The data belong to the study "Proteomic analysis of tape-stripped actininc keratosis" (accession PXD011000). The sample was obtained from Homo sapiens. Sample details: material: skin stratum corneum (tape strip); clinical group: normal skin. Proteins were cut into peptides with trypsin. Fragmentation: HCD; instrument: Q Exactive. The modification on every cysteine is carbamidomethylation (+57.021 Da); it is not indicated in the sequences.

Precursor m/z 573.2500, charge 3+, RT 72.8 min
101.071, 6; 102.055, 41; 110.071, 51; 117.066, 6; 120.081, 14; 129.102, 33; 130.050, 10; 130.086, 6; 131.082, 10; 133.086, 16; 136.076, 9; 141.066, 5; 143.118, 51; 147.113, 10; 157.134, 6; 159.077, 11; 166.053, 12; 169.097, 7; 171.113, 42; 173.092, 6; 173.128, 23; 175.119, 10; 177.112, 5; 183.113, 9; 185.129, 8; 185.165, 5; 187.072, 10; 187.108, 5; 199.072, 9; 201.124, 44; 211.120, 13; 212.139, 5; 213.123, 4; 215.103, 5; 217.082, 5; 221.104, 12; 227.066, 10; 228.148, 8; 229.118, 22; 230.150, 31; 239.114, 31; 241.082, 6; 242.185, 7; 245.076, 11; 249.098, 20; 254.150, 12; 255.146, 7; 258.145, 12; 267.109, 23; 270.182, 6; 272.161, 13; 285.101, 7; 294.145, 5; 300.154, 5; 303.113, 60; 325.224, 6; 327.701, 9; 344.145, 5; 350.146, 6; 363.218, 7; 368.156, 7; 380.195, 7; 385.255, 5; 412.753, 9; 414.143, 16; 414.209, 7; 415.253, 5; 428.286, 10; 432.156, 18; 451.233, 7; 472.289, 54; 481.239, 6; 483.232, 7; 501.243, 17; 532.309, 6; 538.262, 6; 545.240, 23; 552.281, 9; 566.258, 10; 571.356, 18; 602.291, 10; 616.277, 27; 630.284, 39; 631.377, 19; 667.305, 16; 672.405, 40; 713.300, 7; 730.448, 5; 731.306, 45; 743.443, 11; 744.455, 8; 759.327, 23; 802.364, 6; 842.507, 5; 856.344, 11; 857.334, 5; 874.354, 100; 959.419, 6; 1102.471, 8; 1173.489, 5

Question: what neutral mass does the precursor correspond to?
(m/z − 1.00728) × 3 = 1716.728 Da.

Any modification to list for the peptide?
Yes, the following: oxidation on M15.

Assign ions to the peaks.
166.053 → y1 +M(+15.99)
303.113 → y2 +H
432.156 → y3 +E
545.240 → y4 +L
616.277 → y5 +A
731.306 → y6 +D
959.419 → y8 +DL
228.148 → b2 +AR
414.209 → b4 +EG
501.243 → b5 +S
630.284 → b6 +E
759.327 → b7 +E
874.354 → b8 +D
1102.471 → b10 +LD
1173.489 → b11 +A
239.114 → y2-CH4SO
285.101 → y2-H2O
368.156 → y3-CH4SO
414.143 → y3-H2O
481.239 → y4-CH4SO
552.281 → y5-CH4SO
667.305 → y6-CH4SO
713.300 → y6-H2O
211.120 → b2-NH3
483.232 → b5-H2O
856.344 → b8-H2O
857.334 → b8-NH3
602.291 → a6
300.154 → internal LDA
344.145 → internal DLD
380.195 → internal LEH
451.233 → internal ALEH
102.055 → imm. E
110.071 → imm. H

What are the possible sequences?
AREGSEEDLDALEHM(+15.99), probability 99%

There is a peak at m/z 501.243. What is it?
That peak, m/z 501.243, is b5: the first 5 residues (AREGS), charge 1+.

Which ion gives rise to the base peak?
The identity of the m/z 874.354 peak is b8: the first 8 residues (AREGSEED), charge 1+.